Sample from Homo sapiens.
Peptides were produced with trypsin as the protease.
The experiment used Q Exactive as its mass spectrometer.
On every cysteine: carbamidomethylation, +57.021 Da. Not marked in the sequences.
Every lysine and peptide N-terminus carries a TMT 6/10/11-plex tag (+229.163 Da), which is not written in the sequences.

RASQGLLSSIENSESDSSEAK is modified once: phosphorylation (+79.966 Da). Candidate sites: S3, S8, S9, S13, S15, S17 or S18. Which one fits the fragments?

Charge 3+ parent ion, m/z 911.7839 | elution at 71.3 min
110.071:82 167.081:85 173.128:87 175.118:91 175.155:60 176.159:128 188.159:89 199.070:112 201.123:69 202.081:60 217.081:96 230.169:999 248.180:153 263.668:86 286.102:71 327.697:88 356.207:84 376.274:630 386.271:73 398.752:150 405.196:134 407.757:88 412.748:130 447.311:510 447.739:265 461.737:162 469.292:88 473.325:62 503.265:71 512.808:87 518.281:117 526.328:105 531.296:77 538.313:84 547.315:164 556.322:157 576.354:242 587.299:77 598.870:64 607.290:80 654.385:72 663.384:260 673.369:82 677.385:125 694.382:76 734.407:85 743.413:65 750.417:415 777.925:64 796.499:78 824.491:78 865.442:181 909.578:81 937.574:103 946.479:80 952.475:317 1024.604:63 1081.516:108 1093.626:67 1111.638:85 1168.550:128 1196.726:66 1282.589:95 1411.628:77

The modification lies on S3, hence RAS(ph)QGLLSSIENSESDSSEAK. On the basis of b5++ at 405.196, b6++ at 461.737 and b7++ at 518.281, the site that fits is S3, not S8. Agreement with b5++ at 405.196, b6++ at 461.737 and b7++ at 518.281 is found for S3 but not for S9. A modification at S3 accounts for b5++ at 405.196, b6++ at 461.737 and y9 at 1168.550, whereas one at S13 does not.

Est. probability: 0.99
Assignments: [(173.128, "LS-CO internal"), (199.070, "SE-H2O internal"), (201.123, "LS internal"), (202.081, "NS internal"), (217.081, "SE internal"), (230.169, "cleaved tag"), (263.668, "b3-H3PO4++"), (327.697, "b4-H3PO4++"), (356.207, "b5-H3PO4++"), (376.274, "y1"), (386.271, "b1"), (405.196, "b5++"), (412.748, "b6-H3PO4++"), (447.311, "y2"), (461.737, "b6++"), (469.292, "b7-H3PO4++"), (512.808, "b8-H3PO4++"), (518.281, "b7++"), (526.328, "b3-H3PO4"), (556.322, "b9-H3PO4++"), (576.354, "y3"), (654.385, "b4-H3PO4"), (663.384, "y4"), (677.385, "b11-H3PO4++"), (734.407, "b12-H3PO4++"), (750.417, "y5"), (777.925, "b13-H3PO4++"), (824.491, "b6-H3PO4"), (865.442, "y6"), (937.574, "b7-H3PO4"), (952.475, "y7"), (1024.604, "b8-H3PO4"), (1081.516, "y8"), (1111.638, "b9-H3PO4"), (1168.550, "y9"), (1282.589, "y10"), (1411.628, "y11")]